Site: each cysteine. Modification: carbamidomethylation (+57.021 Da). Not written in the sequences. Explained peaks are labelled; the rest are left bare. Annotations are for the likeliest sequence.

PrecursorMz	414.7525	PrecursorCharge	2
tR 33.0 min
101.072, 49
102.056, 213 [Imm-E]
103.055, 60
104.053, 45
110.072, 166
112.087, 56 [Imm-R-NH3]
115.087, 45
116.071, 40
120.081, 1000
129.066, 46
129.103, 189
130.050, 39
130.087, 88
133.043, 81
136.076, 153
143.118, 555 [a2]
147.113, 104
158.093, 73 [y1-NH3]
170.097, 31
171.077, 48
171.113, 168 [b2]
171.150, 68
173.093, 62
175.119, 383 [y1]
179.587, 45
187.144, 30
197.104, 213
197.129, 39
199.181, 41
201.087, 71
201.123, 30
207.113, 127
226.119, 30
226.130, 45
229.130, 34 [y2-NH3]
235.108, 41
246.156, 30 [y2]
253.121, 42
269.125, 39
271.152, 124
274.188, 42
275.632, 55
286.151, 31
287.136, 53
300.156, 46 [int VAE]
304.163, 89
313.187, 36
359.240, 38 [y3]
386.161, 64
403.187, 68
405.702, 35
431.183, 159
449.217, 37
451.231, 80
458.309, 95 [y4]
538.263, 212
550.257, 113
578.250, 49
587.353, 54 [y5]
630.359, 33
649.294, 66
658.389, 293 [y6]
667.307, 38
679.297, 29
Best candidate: AVAEVLAR
Conf.: 99%
Modified residues: none; Calculated monoisotopic mass: 827.4865 Da; Mass error: +4.8 ppm; Cleavages seen: 6 of 7; Neutral mass: 827.490 Da; Residues whose order the peaks leave open: A1-V2

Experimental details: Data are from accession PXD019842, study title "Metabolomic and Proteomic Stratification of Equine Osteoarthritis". Sample from Equus caballus. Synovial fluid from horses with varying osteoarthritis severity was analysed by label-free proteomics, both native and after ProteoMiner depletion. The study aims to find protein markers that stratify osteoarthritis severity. The sample: material: synovial fluid; extract: ProteoMiner depleted. enzyme=trypsin. Acquisition was done on Q Exactive.